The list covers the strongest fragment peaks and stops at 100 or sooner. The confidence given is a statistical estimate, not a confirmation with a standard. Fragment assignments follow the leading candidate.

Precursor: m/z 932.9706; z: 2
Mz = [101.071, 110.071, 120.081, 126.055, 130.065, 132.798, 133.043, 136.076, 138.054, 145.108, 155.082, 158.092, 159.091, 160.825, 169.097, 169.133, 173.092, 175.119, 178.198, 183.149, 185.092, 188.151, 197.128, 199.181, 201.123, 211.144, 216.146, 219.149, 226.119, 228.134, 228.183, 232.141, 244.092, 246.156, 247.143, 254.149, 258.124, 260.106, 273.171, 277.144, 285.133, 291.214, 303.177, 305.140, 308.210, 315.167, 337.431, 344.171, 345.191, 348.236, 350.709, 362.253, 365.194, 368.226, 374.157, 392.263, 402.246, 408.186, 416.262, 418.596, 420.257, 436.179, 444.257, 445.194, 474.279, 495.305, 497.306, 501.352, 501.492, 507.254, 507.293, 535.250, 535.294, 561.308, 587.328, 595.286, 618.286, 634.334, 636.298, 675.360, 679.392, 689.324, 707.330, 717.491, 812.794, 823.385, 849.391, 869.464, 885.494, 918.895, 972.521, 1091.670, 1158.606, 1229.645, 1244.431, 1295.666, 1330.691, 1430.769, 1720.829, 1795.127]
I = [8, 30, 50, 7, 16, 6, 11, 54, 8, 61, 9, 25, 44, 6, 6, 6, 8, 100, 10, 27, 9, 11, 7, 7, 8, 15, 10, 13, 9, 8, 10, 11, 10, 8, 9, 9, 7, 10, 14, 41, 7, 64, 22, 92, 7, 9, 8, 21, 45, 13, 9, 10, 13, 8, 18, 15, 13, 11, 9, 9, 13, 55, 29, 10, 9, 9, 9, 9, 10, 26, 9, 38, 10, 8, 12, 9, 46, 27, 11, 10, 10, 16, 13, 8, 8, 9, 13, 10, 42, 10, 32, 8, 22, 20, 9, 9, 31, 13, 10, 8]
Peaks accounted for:
* 133.043 = Imm-C(cam)
* 145.108 = intact tag
* 158.092 = y1-NH3
* 159.091 = Imm-W
* 175.119 = y1
* 228.134 = IGG internal
* 277.144 = a1
* 305.140 = b1
* 315.167 = IGGS internal
* 344.171 = y2-NH3
* 408.186 = a2
* 436.179 = b2
* 474.279 = y3
* 507.254 = a3
* 535.250 = b3
* 561.308 = y4
* 618.286 = b4-H2O
* 636.298 = b4
* 675.360 = y6
* 689.324 = b5-H2O
* 707.330 = b5
* 885.494 = y8
* 972.521 = y9
* 1158.606 = y10
* 1229.645 = y11
* 1330.691 = y12
Possible sequences:
- (itraq4)-C(cam)MVTAWSPIGGSLWR - very strong, 99%
Modified residues: an iTRAQ 4-plex tag on the N-terminus and carbamidomethylation on C1
Formula: C81[13C]3H129N22[15N]O21S2
Error: +1.1 ppm
Protein: Prostaglandin F2 receptor negative regulator (Ptgfrn, Q9WV91)
Position in protein: 655-669
Species: Mus musculus
Neutral mass: 1863.927 Da

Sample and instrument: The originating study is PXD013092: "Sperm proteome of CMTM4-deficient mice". Organism: Mus musculus. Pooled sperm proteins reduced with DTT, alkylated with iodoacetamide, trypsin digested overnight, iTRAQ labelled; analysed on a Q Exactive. Conditions of this sample: material: sperm; itraq mix: Cmtm4 knockout and wild type. Digestion was done with trypsin. Recorded on Q Exactive.